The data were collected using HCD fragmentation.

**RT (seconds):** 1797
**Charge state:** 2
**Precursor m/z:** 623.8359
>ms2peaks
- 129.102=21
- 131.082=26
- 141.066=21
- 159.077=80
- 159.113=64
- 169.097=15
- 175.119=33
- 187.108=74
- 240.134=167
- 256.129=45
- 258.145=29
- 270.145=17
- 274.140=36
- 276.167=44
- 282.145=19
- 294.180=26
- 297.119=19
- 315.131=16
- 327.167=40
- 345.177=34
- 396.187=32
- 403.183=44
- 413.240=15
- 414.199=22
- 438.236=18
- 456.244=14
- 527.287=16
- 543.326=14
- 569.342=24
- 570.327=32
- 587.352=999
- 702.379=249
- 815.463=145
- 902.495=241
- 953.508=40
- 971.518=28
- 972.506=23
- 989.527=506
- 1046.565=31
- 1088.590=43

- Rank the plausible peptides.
  ASVSSLDPTITR
Match confidence: 99%

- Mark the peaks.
  175.119 y_1
276.167 y_2
587.352 y_5
702.379 y_6
815.463 y_7
902.495 y_8
989.527 y_9
1088.590 y_10
159.077 b_2
258.145 b_3
345.177 b_4
569.342 y_5-H2O
570.327 y_5-NH3
972.506 y_9-NH3
141.066 b_2-H2O
240.134 b_3-H2O
327.167 b_4-H2O
414.199 b_5-H2O
527.287 b_6-H2O
131.082 a_2
159.113 int SV-CO
169.097 int SV-H2O
187.108 int SV
256.129 int SVS-H2O
274.140 int SVS
403.183 int SSLD
413.240 int PTIT

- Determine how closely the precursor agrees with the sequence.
  Compared with the calculated m/z (623.8355), the error amounts to +0.6 ppm.

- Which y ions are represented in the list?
  y1, y2, y5, y6, y7, y8, y9 and y10.

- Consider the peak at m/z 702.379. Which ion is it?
  m/z 702.379 is labelled y_6, which refers to the last 6 residues (DPTITR), charge 1+.